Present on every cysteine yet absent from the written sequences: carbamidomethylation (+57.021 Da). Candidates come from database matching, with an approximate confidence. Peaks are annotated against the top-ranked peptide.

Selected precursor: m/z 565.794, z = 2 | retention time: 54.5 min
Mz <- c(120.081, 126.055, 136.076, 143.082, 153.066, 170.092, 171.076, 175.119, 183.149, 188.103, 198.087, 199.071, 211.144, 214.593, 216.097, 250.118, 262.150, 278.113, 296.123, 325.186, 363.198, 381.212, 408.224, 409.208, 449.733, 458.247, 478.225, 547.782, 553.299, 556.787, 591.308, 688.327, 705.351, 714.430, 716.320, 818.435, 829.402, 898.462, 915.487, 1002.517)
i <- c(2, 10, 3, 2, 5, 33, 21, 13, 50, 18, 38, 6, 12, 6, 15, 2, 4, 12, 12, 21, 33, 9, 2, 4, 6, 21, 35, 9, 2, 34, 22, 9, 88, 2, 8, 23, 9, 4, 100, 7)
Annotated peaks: y1 +R (175.119) | y2 +S (262.150) | y3 +T (363.198) | y4 +D (478.225) | y5 +I (591.308) | y6 +N (705.351) | y7 +I (818.435) | y8 +P (915.487) | y8++ (458.247) | y9 +S (1002.517) | b2 +QS (216.097) | y6-NH3 (688.327) | y8-NH3 (898.462) | y8-NH3++ (449.733) | b2-H2O (198.087) | b2-NH3 (199.071) | b3-NH3 (296.123) | b4-H2O (408.224) | b4-NH3 (409.208) | a2 (188.103) | p-H2O++ (556.787) | int PI-CO (183.149) | int PI (211.144) | int PIN (325.186) | int PINID (553.299)
Ranking: {"QSPINIDTSR": "very high"}
PTMs: none | Chemical formula: C46H79N15O18 | Theoretical neutral mass: 1129.5728 Da | Share of listed intensity explained: 81% | Cleavages seen: 9 of 9 | Species: Stylophora pistillata | Observed mass: 1129.573 Da | Residues the ladder does not order: none

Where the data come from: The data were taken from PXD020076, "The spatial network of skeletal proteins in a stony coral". organism=Stylophora pistillata. The study maps spatial protein–protein interactions among the organic matrix proteins embedded in the skeleton of the stony coral Stylophora pistillata. Cleaned, powdered skeleton was chemically cross-linked with BS3, then decalcified in EDTA, giving EDTA-soluble and EDTA-insoluble protein fractions. Cross-linked peptides were identified by tandem mass spectrometry to build interaction networks. Recorded for this sample: material: skeleton (cleaned skeletal powder); treatment: BS3 cross-linking; extract: EDTA-soluble skeletal organic matrix. The digesting enzyme was trypsin. Instrument | Q Exactive HF.